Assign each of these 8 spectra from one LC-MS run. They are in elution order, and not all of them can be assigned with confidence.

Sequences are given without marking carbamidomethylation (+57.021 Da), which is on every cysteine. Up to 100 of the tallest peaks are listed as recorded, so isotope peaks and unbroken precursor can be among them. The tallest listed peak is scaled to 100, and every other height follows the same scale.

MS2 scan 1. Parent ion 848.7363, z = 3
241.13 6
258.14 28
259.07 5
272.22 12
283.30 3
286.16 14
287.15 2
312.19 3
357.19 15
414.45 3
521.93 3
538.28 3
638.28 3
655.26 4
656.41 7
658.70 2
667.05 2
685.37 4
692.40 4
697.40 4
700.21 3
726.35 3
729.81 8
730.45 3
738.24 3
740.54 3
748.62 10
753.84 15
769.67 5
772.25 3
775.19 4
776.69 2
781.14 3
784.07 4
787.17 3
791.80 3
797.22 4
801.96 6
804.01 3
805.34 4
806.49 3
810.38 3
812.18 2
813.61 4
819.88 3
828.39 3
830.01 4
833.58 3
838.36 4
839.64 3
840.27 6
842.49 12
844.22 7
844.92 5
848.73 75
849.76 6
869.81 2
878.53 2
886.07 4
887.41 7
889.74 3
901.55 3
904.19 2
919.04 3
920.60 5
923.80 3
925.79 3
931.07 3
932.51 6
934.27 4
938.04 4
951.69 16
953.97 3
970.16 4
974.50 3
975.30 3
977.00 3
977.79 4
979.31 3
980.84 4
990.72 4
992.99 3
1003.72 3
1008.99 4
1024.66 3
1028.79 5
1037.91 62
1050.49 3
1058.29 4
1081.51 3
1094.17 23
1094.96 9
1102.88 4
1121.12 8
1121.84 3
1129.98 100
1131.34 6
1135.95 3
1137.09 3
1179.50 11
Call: WVAIGDENYGEGSSREHAALEPR as its M+1 isotope
Certainty: 0.85
Next best: WVAIGDEN(deam)YGEGSSREHAALEPR [0.15]
Modified residues: none | Share of listed intensity explained: 46% | Order taken from the database: G5-D6, E7-Y9, G10-H17, A18-E21, P22-R23
Peak annotations (best match): a2 258.14, y2 272.22, b2 286.16, b3 357.19, y6 656.41, y20+++ 729.81, y14++ 748.62, y21+++ 753.84, p-H2O+++ 842.49, y17++ 951.69, y19++ 1037.91, y20++ 1094.17, y21++ 1129.98, y22++ 1179.50

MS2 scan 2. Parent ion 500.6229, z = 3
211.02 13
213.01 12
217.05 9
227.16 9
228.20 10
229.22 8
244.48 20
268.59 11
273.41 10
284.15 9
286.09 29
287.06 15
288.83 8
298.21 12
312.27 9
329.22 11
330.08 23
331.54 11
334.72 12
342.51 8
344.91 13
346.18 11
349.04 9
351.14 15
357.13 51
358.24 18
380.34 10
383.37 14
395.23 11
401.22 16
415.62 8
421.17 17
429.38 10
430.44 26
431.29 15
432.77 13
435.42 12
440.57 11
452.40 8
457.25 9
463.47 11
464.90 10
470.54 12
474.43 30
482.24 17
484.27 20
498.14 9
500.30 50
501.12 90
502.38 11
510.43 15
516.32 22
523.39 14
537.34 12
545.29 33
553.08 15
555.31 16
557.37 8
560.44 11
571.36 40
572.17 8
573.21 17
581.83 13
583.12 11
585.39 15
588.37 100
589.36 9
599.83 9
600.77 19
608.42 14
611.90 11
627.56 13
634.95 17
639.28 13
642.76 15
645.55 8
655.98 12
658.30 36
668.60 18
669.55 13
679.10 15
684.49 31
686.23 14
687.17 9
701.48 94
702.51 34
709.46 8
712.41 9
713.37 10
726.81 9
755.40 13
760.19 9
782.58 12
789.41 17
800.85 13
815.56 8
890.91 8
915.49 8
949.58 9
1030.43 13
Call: TAIAIDTIINQK(carb)R
Certainty: 0.90
Modified residues: carbamylation on K12 | Precursor error: +0.1 ppm | Share of listed intensity explained: 27% | Order taken from the database: T1-I3, I5-D6, T7-I8, K12-R13
Peak annotations: b3 286.09, y2 346.18, b4 357.13, b4 iso1 358.24, b5-H2O 452.40, y3 474.43, y4-NH3 571.36, y4-NH3 iso1 572.17, b6 585.39, y4 588.37, y4 iso1 589.36, y5 701.48, y5 iso1 702.51, y7 915.49

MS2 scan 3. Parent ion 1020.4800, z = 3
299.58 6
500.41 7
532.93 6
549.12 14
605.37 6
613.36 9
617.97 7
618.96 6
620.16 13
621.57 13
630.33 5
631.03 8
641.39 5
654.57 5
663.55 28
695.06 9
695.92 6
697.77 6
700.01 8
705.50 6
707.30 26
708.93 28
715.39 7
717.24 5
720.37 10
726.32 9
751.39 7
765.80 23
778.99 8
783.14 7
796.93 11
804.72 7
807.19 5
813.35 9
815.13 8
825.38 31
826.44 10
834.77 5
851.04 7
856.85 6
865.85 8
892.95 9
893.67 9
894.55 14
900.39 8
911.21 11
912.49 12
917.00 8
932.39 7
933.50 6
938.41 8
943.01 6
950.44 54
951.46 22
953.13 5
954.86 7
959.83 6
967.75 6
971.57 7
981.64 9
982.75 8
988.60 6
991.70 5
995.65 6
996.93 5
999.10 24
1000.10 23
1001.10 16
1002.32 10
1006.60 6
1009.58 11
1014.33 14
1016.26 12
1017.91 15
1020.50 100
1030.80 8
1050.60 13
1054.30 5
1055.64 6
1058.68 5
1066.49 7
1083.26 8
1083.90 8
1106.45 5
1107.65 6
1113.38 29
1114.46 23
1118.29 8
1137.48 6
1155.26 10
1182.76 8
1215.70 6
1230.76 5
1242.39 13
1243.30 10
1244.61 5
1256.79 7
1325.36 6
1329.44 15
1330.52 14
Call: VGVSNRLVSSPCCIVTSEYGWSANMER as its M+1 isotope
Certainty: 0.99
Modified residues: only the fixed ones | Share of listed intensity explained: 32% | Order taken from the database: V1-L7, P11-C13, I14-T16, G20-W21, N24-R27
Peak annotations: b10++ 500.41, y4 549.12, y5 620.16, y6 707.30, b13++ 708.93, b7 726.32, b14++ or y13++ 765.80, b8 825.38, b8 iso1 826.44, b9 912.49, y8 950.44, y8 iso1 951.46, y9 1113.38, y9 iso1 1114.46, y10 1242.39, y10 iso1 1243.30, y11 1329.44, y11 iso1 1330.52

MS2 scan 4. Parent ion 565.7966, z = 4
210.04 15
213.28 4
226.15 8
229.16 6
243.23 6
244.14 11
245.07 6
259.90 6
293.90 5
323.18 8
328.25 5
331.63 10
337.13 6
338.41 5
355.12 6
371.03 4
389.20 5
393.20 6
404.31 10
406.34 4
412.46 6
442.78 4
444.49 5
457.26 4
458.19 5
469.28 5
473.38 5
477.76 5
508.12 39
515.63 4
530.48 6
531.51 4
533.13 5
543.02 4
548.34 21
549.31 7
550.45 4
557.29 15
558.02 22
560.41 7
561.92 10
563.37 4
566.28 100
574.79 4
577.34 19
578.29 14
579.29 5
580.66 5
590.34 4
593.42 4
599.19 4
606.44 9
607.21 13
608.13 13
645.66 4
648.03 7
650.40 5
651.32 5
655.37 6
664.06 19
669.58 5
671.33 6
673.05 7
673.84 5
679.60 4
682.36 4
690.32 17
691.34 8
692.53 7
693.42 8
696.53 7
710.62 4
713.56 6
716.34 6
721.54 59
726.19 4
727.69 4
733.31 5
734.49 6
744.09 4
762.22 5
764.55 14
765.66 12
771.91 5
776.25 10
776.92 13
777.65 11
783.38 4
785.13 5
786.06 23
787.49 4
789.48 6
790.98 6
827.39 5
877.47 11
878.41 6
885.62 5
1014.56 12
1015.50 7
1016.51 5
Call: NKYGNIEDLVVHLNFVCPK as its M+1 isotope
Certainty: 0.90
Next best: NKYGNIEDLVVHLN(deam)FVCPK [0.05]
Modified residues: only the fixed ones | Share of listed intensity explained: 23% | Order taken from the database: N1-K2, G4-N5, E7-L9, F15-V16, P18-K19
Peak annotations (best match): b2-NH3 or y2-H2O 226.15, b2 243.23, y2 244.14, b3-NH3 389.20, y3 404.31, b3 406.34, y8++ 508.12, y9++ 557.29, b5 577.34, y10++ 607.21, y5 650.40, b6 690.32, b6 iso1 691.34, y6 764.55, y7 877.47, y7 iso1 878.41, y8 1014.56, y8 iso1 1015.50

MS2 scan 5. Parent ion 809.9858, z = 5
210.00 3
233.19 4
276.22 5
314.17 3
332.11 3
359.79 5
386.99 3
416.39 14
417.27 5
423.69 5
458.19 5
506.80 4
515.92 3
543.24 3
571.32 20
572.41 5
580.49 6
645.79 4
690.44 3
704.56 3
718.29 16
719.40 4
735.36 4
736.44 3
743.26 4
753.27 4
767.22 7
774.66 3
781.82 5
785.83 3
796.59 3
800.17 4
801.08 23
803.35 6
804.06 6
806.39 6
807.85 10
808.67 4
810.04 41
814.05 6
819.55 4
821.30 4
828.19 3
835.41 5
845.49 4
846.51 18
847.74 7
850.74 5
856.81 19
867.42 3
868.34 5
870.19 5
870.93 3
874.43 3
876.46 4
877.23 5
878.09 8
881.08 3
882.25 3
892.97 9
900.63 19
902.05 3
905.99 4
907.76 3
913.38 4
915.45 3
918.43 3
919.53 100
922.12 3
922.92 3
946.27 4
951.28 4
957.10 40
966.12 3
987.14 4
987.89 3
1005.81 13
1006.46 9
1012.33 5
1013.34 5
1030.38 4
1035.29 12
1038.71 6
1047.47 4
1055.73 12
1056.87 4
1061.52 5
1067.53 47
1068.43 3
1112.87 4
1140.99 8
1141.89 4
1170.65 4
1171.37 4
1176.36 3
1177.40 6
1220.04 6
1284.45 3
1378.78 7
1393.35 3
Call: CPEALFQPSFLGMESAGIHETSYNSIMKCDIDIRK as its M+1 isotope
Certainty: 0.85
Next best: CPEALFQPSFLGMESAGIHETSYN(deam)SIMKCDIDIRK [0.10]
Modified residues: only the fixed ones | Share of listed intensity explained: 44% | Order taken from the database: C1-A4, L11-M13, E14-I18, H19-N24, S25-K28, C29-D32, I33-K35
Peak annotations (best match): y3 416.39, y3 iso1 417.27, b4 458.19, b5 571.32, b5 iso1 572.41, b6 718.29, b6 iso1 719.40, b7 846.51, y22+++ 856.81, y7 919.53, y25+++ 957.10, y26+++ 1005.81, y27+++ 1035.29, y17++ 1055.73, y28+++ 1067.53, y11 1378.78

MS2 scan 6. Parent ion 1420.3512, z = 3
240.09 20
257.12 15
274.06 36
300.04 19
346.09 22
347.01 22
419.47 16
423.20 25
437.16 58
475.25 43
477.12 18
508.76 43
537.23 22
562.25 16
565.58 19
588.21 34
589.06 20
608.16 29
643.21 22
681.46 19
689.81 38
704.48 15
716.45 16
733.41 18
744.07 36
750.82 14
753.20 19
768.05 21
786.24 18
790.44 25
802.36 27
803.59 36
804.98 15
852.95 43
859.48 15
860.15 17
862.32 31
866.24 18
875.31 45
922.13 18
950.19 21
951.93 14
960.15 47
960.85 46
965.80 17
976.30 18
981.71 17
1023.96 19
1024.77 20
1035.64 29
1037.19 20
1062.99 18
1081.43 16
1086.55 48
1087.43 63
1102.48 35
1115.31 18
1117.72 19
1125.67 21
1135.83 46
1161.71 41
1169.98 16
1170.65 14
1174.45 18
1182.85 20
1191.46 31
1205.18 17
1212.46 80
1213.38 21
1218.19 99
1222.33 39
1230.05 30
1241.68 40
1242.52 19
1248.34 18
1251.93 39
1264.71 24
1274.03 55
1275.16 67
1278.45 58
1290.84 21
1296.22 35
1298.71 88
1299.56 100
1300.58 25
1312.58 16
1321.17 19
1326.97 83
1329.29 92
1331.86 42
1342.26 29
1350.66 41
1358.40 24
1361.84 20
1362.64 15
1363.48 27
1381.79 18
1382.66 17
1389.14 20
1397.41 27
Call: LCYVAHDFESELAAAASSSSLEKSYELPDGQVITIGNER as its M+2 isotope
Certainty: 0.99
Modified residues: only the fixed ones | Share of listed intensity explained: 16% | Order taken from the database: L1-C2, V4-D7, F8-L12, A16-E22, K23-L27, P28-D29, G30-V32, I33-T34, G36-R39
Peak annotations: b2 274.06, b3 437.16, y4 475.25, y5 588.21, y7 802.36, b7 859.48, y17++ 960.15, y10 1086.55, b22++ 1169.98, y24++ 1290.84, y12 1298.71, y26++ 1361.84, y27++ 1397.41

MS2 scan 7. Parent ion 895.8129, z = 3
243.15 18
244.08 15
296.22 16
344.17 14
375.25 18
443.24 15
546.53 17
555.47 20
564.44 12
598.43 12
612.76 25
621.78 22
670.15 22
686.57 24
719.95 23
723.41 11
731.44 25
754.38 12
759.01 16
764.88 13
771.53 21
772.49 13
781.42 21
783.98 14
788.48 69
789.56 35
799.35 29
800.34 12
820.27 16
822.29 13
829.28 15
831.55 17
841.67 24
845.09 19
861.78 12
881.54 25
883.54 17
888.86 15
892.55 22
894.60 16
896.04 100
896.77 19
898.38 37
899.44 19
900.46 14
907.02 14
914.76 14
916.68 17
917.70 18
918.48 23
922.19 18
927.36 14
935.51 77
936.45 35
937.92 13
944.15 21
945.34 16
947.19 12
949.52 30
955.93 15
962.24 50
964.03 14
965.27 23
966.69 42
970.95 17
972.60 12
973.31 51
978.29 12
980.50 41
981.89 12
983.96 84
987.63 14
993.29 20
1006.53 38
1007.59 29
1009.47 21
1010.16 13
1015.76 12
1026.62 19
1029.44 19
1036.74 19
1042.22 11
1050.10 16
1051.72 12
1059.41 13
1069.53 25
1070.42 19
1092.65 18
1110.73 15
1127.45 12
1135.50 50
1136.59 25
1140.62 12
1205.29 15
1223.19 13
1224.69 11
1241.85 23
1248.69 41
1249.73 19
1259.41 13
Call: VTLEDQIVQTNPVLEAFGNAK(carb)TVR
Certainty: 0.90
Modified residues: carbamylation on K21 | Precursor error: +1.3 ppm | Share of listed intensity explained: 33% | Order taken from the database: V1-E4, D5-I7, T10-P12, N19-A20, T22-R24
Peak annotations: b3-H2O 296.22, y3 375.25, b4 443.24, y4 546.53, b12++ 670.15, y6 731.44, b7-H2O 781.42, y7 788.48, y7 iso1 789.56, b7 799.35, b7 iso1 800.34, b8 898.38, b8 iso1 899.44, y8 935.51, y8 iso1 936.45, y17++ 944.15, b17++ 949.52, b18++ 978.29, y9 1006.53, y9 iso1 1007.59, b9 1026.62, y10 1135.50, y10 iso1 1136.59, y11 1248.69, y11 iso1 1249.73

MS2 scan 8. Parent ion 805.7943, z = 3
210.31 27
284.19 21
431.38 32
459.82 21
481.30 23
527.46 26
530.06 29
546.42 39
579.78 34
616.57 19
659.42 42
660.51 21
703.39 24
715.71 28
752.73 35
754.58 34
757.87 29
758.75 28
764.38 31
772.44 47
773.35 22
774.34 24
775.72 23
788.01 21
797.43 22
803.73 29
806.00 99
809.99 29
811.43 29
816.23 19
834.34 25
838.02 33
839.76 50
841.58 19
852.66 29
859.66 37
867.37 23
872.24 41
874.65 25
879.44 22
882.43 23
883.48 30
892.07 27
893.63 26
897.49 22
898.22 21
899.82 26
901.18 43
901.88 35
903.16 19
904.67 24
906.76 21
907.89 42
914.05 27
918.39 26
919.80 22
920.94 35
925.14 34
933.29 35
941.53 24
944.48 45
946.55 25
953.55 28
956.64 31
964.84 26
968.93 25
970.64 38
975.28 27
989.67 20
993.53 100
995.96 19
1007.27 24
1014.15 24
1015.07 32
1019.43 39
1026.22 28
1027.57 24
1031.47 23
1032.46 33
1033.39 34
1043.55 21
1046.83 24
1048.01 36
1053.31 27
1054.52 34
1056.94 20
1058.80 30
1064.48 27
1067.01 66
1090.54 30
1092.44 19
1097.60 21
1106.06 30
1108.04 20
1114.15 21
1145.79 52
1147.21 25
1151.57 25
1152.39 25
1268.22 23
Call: IGLFGGAGVGKTVLIMELIN(deam)NVAK
Certainty: 0.70
Next best: IGLFGGAGVGKTVLIMELINN(deam)VAK [0.25]
Peak annotations (best match): b3 284.19, y4 or b4 431.38, b12++ or y14+++ 530.06, y5 546.42, b13++ 579.78, b7 616.57, y6 659.42, y6 iso1 660.51, y7-H2O or b9-H2O 754.58, y7 or b9 772.44, b10-H2O 811.43, y16++ 872.24, b18++ 879.44, y19++ 964.84, y20++ or b20++ 993.53, y9 1032.46, b12 1058.80, y21++ 1067.01, y10 1145.79, y23++ 1151.57

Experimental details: The sample is from Caenorhabditis elegans. The study profiles the amyloid proteome of Caenorhabditis elegans, comparing wild-type (N2) worms with an mstr strain. Amyloids were enriched from young adult worms and analysed by bottom-up proteomics. Sample details: strain: N2; genotype: wild type; material: whole worms; time: young adult; extract: amyloid enrichment (water-recovered, NaCl-precipitated insoluble fraction). The digest was prepared with trypsin. Tandem mass spectra were obtained on Orbitrap Fusion Lumos by means of HCD fragmentation. Fragment m/z values are accurate only to about 0.5.